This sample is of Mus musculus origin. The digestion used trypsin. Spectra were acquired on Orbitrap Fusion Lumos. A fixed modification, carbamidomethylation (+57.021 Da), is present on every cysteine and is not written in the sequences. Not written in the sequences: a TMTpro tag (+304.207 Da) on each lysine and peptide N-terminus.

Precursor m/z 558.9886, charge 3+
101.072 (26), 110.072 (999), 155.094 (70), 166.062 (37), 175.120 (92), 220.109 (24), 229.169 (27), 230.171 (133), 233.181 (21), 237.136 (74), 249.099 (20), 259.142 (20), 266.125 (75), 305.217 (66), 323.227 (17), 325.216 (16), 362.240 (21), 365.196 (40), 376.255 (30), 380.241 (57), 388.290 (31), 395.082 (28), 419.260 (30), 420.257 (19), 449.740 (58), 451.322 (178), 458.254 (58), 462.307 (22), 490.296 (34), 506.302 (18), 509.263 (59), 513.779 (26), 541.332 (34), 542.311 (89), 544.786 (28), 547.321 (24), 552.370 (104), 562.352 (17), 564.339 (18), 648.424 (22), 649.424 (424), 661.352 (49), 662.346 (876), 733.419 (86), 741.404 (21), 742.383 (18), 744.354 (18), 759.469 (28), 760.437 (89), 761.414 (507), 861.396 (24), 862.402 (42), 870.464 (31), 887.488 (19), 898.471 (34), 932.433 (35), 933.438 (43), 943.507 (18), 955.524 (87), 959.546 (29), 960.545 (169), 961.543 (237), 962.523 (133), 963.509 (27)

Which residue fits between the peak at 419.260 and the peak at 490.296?
The step is 71.036; alanine (A) has residue mass 71.037 and matches it.

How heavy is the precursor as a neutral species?
M = (m/z − 1.00728) × 3 = 1673.944 Da.

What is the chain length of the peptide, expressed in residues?
Peptide length = 11 residues.

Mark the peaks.
451.322 [y1+ +K] | 552.370 [y2+ +T] | 649.424 [y3+ +P] | 325.216 [y3++] | 362.240 [b1+ +G] | 419.260 [b2+ +G] | 490.296 [b3+ +A] | 547.321 [b4+ +G] | 662.346 [b5+ +D] | 761.414 [b6+ +V] | 898.471 [b7+ +H] | 449.740 [b7++] | 759.469 [y4-H2O+] | 380.241 [y4-H2O++] | 462.307 [a3+] | 733.419 [a6+] | 237.136 [int(VH)] | 266.125 [int(HQ)] | 365.196 [int(VHQ)] | 101.072 [imm Q] | 110.072 [imm H] | 305.217 [tag ion]

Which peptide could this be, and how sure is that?
GGAGDVHQPTK 0.99

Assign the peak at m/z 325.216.
Peak m/z 325.216 -> y3++: the last 3 residues (PTK), charge 2+.

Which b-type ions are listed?
b1, b2, b3, b4, b5, b6 and b7.

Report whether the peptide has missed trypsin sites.
None.

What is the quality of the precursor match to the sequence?
Calc. m/z 558.9855, error +5.6 ppm.